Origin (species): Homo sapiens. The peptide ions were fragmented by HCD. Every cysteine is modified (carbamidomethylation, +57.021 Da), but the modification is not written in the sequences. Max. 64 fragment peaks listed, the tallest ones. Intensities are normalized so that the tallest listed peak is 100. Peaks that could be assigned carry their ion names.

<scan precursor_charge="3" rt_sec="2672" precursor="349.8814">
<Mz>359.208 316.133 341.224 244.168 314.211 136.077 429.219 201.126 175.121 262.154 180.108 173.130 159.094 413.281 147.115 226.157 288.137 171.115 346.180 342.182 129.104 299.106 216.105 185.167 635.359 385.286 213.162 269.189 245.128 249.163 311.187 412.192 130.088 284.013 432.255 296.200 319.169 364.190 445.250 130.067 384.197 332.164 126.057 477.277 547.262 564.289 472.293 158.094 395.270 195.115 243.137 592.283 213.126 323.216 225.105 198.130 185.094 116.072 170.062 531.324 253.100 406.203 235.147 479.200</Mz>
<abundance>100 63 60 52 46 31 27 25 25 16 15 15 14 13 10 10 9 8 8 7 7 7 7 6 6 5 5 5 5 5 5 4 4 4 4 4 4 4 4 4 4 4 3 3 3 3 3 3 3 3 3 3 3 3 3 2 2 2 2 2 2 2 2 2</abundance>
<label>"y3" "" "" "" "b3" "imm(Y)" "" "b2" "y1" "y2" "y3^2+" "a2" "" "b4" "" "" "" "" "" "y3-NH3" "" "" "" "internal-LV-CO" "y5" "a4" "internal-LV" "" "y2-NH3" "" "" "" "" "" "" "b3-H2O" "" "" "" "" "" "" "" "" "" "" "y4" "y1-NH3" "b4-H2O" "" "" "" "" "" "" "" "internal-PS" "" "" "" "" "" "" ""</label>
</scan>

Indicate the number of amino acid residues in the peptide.
9 residues.

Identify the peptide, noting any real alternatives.
#1 SLLVYIPSR (prob. 0.99)

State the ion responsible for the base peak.
The peak at m/z 359.208 belongs to y3, i.e. the last 3 residues (PSR), charge 1+.

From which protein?
1,4-alpha-glucan-branching enzyme (GBE1, Q04446), residues 682 to 690.

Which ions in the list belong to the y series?
y1, y2, y3, y4 and y5.

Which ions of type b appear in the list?
b2, b3 and b4.